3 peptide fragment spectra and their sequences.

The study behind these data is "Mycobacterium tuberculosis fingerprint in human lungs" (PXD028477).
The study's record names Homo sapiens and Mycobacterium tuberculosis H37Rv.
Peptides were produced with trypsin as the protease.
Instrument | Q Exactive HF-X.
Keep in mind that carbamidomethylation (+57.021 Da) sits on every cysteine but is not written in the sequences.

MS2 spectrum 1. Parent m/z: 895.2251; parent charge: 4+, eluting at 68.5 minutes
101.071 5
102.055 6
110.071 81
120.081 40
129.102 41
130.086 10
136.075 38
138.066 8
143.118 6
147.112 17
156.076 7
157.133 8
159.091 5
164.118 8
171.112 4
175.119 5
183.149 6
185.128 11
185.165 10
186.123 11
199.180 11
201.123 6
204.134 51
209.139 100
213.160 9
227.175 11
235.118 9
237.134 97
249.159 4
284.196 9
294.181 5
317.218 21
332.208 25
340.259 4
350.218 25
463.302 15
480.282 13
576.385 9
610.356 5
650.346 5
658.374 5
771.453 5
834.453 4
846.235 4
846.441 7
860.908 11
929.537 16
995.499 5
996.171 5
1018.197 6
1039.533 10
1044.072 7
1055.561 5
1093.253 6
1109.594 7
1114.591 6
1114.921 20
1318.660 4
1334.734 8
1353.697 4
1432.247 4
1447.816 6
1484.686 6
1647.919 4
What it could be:
* HVIILM(ox)TDGLHNMGGDPITVIDEIRDLLYIGK [0.85]
* HVIILMTDGLHNM(ox)GGDPITVIDEIRDLLYIGK [0.10]
The fragments leave the site open.
Explained intensity: 77% | Neutral mass: 3576.871 Da
Fragment ions for the first candidate:
  102.055 immonium E
  110.071 immonium H
  129.102 y1-H2O+
  130.086 y1-NH3+
  136.075 immonium Y
  143.118 internal-GL-CO
  147.112 y1+
  171.112 internal-GL
  185.165 internal-VI-CO
  186.123 y2-H2O+
  199.180 internal-II-CO
  201.123 internal-TV
  204.134 y2+
  209.139 a2+
  213.160 internal-VI
  227.175 internal-II
  237.134 b2+
  317.218 y3+
  332.208 b3-H2O+
  340.259 internal-IIL
  350.218 b3+
  463.302 b4+
  480.282 y4+
  576.385 b5+
  610.356 y10++
  658.374 y17+++
  860.908 b16++
  929.537 y16++
  1044.072 y19++
  1109.594 b10+
  1114.591 y30+++
  1114.921 y30+++ 13C
  1334.734 y11+
  1447.816 y12+
  1647.919 y14+

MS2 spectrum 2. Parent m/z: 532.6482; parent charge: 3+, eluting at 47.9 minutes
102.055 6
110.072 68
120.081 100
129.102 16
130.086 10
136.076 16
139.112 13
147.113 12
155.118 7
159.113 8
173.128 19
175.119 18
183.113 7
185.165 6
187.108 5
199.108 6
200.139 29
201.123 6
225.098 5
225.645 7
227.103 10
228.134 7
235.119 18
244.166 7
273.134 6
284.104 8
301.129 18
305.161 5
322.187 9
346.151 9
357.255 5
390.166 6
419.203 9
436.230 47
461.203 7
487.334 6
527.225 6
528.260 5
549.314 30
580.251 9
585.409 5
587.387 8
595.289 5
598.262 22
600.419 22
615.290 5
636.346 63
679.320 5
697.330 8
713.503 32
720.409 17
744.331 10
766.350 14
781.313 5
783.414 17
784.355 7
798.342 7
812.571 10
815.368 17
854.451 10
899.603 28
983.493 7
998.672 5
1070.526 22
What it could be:
* HPEYAVSVLLRLAK [0.99]
Explained intensity: 40% | Neutral mass: 1594.923 Da
Fragment ions:
  102.055 immonium E
  110.072 immonium H
  129.102 y1-H2O+
  130.086 y1-NH3+
  136.076 immonium Y
  147.113 y1+
  200.139 y2-H2O+
  201.123 y2-NH3+
  235.119 b2+
  346.151 b3-H2O+
  357.255 y6++
  390.166 internal-PEY
  461.203 internal-PEYA
  487.334 y4+
  527.225 b4+
  580.251 b5-H2O+
  598.262 b5+
  600.419 y5+
  679.320 b6-H2O+
  697.330 b6+
  713.503 y6+
  766.350 b7-H2O+
  784.355 b7+
  812.571 y7+
  899.603 y8+
  998.672 y9+
Probable second peptide in the scan: NLYHSEAFSINFR/3 at m/z 533.26, with y1+ 175.119, b2+ 228.134, y2+ 322.187, y3+ 436.230, b4+ 528.260, y4+ 549.314, b5+ 615.290, y5+ 636.346, b6+ 744.331, y6+ 783.414, b7+ 815.368, y7+ 854.451, y8+ 983.493, y9+ 1070.526

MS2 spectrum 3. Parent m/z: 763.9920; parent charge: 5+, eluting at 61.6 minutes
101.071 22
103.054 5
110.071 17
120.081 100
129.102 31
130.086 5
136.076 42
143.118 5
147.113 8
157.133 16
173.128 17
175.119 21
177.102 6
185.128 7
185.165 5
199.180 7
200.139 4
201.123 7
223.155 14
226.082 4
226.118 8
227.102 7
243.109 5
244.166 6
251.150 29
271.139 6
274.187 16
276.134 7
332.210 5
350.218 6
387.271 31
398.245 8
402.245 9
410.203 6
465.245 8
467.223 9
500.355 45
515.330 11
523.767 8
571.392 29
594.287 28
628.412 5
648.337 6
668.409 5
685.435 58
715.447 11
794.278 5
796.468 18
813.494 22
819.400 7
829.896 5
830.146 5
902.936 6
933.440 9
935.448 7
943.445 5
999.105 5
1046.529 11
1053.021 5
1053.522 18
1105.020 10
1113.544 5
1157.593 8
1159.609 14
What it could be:
* HLVDEPQNLIKQNCDQFEKLGEYGFQNALIVR [0.99]
Explained intensity: 73% | Neutral mass: 3814.924 Da
Fragment ions:
  101.071 immonium Q
  110.071 immonium H
  120.081 immonium F
  136.076 immonium Y
  157.133 internal-AL-CO
  175.119 y1+
  185.128 internal-AL
  223.155 a2+
  226.118 internal-PQ
  227.102 internal-EP
  243.109 internal-QN
  251.150 b2+
  274.187 y2+
  276.134 internal-QF
  332.210 b3-H2O+
  350.218 b3+
  387.271 y3+
  410.203 b7++
  465.245 b4+
  467.223 b8++
  500.355 y4+
  523.767 b9++
  571.392 y5+
  594.287 b5+
  668.409 y6-NH3+
  685.435 y6+
  796.468 y7-NH3+
  813.494 y7+
  819.400 b7+
  902.936 b15++
  933.440 b8+
  1046.529 b9+
  1105.020 b18++
  1159.609 b10+